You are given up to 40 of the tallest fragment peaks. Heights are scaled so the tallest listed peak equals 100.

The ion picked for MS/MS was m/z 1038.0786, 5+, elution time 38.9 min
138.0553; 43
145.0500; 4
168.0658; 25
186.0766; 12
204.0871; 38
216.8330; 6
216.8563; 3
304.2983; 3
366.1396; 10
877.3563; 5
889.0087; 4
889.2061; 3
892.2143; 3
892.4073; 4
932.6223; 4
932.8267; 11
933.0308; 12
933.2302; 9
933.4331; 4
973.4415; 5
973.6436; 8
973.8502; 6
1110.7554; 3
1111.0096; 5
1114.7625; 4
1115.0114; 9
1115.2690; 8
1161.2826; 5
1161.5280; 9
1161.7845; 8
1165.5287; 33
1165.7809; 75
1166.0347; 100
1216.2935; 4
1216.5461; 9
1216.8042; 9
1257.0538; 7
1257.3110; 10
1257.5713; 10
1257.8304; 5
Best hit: not identified

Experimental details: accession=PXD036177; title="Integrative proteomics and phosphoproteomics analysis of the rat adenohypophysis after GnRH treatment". Species: Rattus norvegicus. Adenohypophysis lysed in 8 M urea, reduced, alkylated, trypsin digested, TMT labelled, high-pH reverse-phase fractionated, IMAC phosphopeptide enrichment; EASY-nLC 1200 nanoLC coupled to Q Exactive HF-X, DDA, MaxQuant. Experimental condition: material: adenohypophysis; multiplexed conditions: negative control and GnRH (gonadorelin) treated. Enzyme: trypsin. Fragmentation was carried out by HCD.